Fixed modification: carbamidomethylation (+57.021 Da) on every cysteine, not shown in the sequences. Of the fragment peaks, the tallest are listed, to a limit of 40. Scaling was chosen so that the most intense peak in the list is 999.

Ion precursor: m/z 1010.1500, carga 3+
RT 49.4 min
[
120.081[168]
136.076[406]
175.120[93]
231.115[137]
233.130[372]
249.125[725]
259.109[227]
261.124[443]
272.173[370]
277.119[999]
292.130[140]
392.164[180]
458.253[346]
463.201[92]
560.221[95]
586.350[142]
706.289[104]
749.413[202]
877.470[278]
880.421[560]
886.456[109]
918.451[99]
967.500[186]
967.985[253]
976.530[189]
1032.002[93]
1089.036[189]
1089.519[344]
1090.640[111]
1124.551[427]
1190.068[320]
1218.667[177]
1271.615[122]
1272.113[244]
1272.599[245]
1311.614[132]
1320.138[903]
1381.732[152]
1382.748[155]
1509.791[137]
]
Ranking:
#1 EFIPYMANEYNFQYELVQYKWPR (0.99)
Formula: C145H198N32O38S
Theoretical neutral mass: 3027.4266 Da
Precursor error: +0.5 ppm
Bonds covered: 15 of 22
From protein: UDP-glucose:glycoprotein glucosyltransferase 1 (UGGT1, Q9NYU2)
Position in protein: 1301-1323
Taxon: Homo sapiens
Stretches of unproven order: E1-F2, P4-Y5, E9-F12, E15-V17
Ions assigned: 120.081 imm(F) | 136.076 imm(Y) | 175.120 y(1) | 233.130 int(PY-28) | 249.125 a(2) | 259.109 b(2)-18 | 261.124 int(PY) | 272.173 y(2) | 277.119 b(2) | 292.130 int(QY) | 392.164 int(PYM) | 458.253 y(3) | 463.201 int(PYMA) | 586.350 y(4) | 706.289 int(PYMANE) | 749.413 y(5) | 877.470 y(6) | 880.421 y(20)^3 | 1032.002 y(15)^2 | 1089.036 y(16)^2 | 1124.551 y(17)^2 | 1190.068 y(18)^2 | 1218.667 y(9) | 1311.614 y(20)-17^2 | 1320.138 y(20)^2 | 1381.732 y(10) | 1509.791 y(11)

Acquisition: The sample derives from Homo sapiens. The protease used was trypsin. Ions fragmented via HCD.